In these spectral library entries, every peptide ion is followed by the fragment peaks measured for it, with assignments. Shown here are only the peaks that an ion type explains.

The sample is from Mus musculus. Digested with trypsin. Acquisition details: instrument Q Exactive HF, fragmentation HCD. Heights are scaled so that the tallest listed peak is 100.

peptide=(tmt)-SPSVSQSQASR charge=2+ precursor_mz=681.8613
158.092:12 y(1)-17
175.119:29 y(1)
230.170:100 cleaved tag
245.125:6 y(2)-17
262.151:3 y(2)
266.150:3 int(PSV-18)
284.160:2 int(PSV)
287.135:2 int(SQA)
289.207:33 a(1)
316.161:3 y(3)-17
317.202:34 b(1)
371.192:3 int(PSVS)
444.220:2 y(4)-17
461.246:3 y(4)
483.277:7 b(3)-18
501.287:15 b(3)
548.279:3 y(5)
572.360:10 a(4)
600.355:17 b(4)
687.388:9 b(5)
746.342:3 y(7)-17
763.369:9 y(7)
815.446:3 b(6)
862.437:3 y(8)
902.478:5 b(7)
949.467:7 y(9)
1028.511:10 y(10)-18
1029.495:6 y(10)-17
1046.522:32 y(10)
Estimated probability: 99%

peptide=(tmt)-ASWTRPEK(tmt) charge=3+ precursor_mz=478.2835
159.092:26 imm. W
230.171:100 cleaved tag
246.124:10 int(SW-28)
273.212:12 a(1)
274.118:9 int(SW)
301.207:30 b(1)
360.245:10 a(2)
376.276:50 y(1)
388.239:43 b(2)
416.238:6 b(5)^2
487.308:8 y(2)-18
505.319:31 y(2)
546.327:19 a(3)
556.308:6 b(3)-18
574.319:25 b(3)
602.372:83 y(3)
647.371:5 a(4)
657.355:5 b(4)-18
675.369:8 b(4)
741.447:9 y(4)-17
814.441:10 b(5)-17
842.494:8 y(5)-17
Estimated probability: 99%

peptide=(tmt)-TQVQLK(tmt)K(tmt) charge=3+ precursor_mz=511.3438
230.170:100 cleaved tag
303.223:7 a(1)
331.217:16 b(1)
376.275:29 y(1)
431.282:6 a(2)
459.276:25 b(2)
479.328:5 y(4)-17^2
530.350:5 a(3)
558.345:12 b(3)
601.406:4 y(6)^2
686.404:16 b(4)
733.534:5 y(2)
799.486:8 b(5)
846.616:4 y(3)
974.678:2 y(4)
Estimated probability: 99%

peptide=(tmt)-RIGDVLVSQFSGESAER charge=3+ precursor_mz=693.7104
120.081:71 imm. F
175.119:83 y(1)
216.098:18 int(SQ)
230.170:99 cleaved tag
287.135:15 y(2)-17
336.206:100 b(4)^2
385.740:20 b(5)^2
442.282:51 b(6)^2
462.231:52 y(4)
648.295:25 y(6)
654.378:83 b(4)-17
671.405:81 b(4)
735.327:78 y(7)
753.444:25 b(5)-17
770.471:29 b(5)
882.394:26 y(8)
883.553:22 b(6)
993.420:18 y(9)-17
1097.484:30 y(10)
Estimated probability: 99%

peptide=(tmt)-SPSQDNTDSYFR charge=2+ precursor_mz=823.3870
120.081:24 imm. F
136.076:25 imm. Y
157.097:6 int(PS-28)
157.108:3 y(1)-18
158.092:15 y(1)-17
175.119:42 y(1)
185.092:5 int(PS)
216.098:4 int(SQ)
223.108:10 int(SY-28)
230.170:100 cleaved tag
251.103:7 int(SY)
289.207:42 a(1)
295.140:4 int(PSQ-18)
305.161:28 y(2)-17
313.114:3 int(SQD-18)
313.151:5 int(PSQ)
317.202:49 b(1)
322.187:9 y(2)
331.125:8 int(SQD)
428.177:11 int(PSQD)
468.224:4 y(3)-17
473.292:4 a(3)
485.251:8 y(3)
501.287:8 b(3)
542.220:3 int(PSQDN)
554.272:6 y(4)-18
555.256:4 y(4)-17
572.283:91 y(4)
601.351:3 a(4)
629.345:10 b(4)
687.310:5 y(5)
744.373:21 b(5)
788.356:5 y(6)
858.416:7 b(6)
885.374:8 y(7)-17
902.400:34 y(7)
1017.428:5 y(8)
1074.492:12 b(8)
1128.458:3 y(9)-17
1143.512:5 b(9)-18
1161.521:5 b(9)
1232.518:5 y(10)
1329.570:16 y(11)
Estimated probability: 99%